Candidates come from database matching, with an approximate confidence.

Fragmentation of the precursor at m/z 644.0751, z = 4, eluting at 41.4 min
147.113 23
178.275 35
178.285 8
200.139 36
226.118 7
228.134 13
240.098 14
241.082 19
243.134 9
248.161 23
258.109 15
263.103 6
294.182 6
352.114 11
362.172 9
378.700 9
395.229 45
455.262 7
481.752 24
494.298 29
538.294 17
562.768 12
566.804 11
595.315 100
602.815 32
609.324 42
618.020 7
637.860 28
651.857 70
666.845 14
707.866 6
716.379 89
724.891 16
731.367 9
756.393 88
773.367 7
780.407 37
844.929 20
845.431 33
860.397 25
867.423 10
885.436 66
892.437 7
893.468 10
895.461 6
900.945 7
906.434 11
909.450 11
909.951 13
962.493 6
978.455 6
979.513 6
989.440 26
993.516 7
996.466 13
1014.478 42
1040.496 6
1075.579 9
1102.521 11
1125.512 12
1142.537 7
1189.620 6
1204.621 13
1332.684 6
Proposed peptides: {"NLPQHRFPAAGLEQEEFDVFTK": "firm, 99%"}
PTMs: none
Chemical formula: C117H173N31O35
Calculated monoisotopic mass: 2572.2710 Da
Mass error: +0.1 ppm
Intensity explained: 71%
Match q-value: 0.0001
Source protein: BMP-2-inducible protein kinase (BMP2K, Q9NSY1)
Position in protein: 879-900
Taxon: Homo sapiens
Ions assigned:
* 595.315 = b(11)++
* 716.379 = b(13)++
* 756.393 = y(6)
* 651.857 = b(12)++
* 885.436 = y(7)
* 395.229 = y(3)
* 609.324 = y(5)
* 1014.478 = y(8)
* 780.407 = b(14)++
* 200.139 = a(2)
* 845.431 = b(15)++ M+1
* 494.298 = y(4)
* 248.161 = y(2)
* 147.113 = y(1)
* 844.929 = b(15)++
* 258.109 = int(EQ)
* 240.098 = int(EQ-H2O)
* 909.951 = b(16)++ M+1
* 996.466 = y(8)-H2O
* 228.134 = b(2)
* 562.768 = y(9)-H2O++
* 1125.512 = y(9)-NH3
* 566.804 = b(10)++
* 909.450 = b(16)++
* 893.468 = b(7)
* 867.423 = y(7)-H2O
* 243.134 = int(LE)
* 362.172 = int(FDV)
* 378.700 = y(6)++
* 1142.537 = y(9)
* 226.118 = int(PQ)
* 900.945 = b(16)-NH3++
* 707.866 = b(13)-NH3++
* 1040.496 = b(18)++
* 263.103 = int(FD)
* 1189.620 = b(11)

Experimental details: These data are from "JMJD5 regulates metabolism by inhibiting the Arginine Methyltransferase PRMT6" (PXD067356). The study's record names Homo sapiens and Mus musculus. The sample: genotype: JMJD5 wild type. Proteins were cut into peptides with trypsin. Fragmentation by HCD; spectra measured on Orbitrap Fusion Lumos.